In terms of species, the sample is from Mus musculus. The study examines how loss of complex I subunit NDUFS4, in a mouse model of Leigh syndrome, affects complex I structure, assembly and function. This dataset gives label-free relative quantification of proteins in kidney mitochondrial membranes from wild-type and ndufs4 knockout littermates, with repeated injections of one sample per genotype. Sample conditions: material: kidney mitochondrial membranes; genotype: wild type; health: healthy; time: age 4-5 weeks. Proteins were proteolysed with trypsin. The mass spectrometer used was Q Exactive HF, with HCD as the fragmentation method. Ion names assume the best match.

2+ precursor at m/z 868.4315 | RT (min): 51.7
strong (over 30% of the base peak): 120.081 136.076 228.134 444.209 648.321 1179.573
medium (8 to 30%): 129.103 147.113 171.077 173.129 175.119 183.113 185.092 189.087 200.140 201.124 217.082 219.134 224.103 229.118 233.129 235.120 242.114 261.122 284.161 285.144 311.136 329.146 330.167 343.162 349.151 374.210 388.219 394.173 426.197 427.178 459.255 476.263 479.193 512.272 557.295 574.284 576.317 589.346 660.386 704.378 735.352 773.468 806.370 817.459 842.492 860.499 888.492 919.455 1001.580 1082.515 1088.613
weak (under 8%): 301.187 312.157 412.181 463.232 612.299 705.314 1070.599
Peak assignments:
129.103	y1-18
136.076	imm Y
147.113	y1
189.087	a2
217.082	b2
224.103	internal SGP-18
242.114	internal SGP
284.161	y3-17
301.187	y3
312.157	b3-18
330.167	b3
343.162	internal DIN
374.210	internal LPY
388.219	y4
426.197	b4-18
427.178	b4-17
444.209	b4
459.255	y5
557.295	b5
574.284	y6
806.370	y8
919.455	y9
1082.515	y10
1179.573	y11
Potential peptides: {"TDINLPYLTMDASGPK": "99%"}
Formula: C76H122N18O26S; Calculated monoisotopic mass: 1734.8498 Da; Precursor mass error: -0.8 ppm; Explained intensity: 44%; Backbone bonds with an ion: 12 of 15; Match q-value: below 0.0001; Taxon: Mus musculus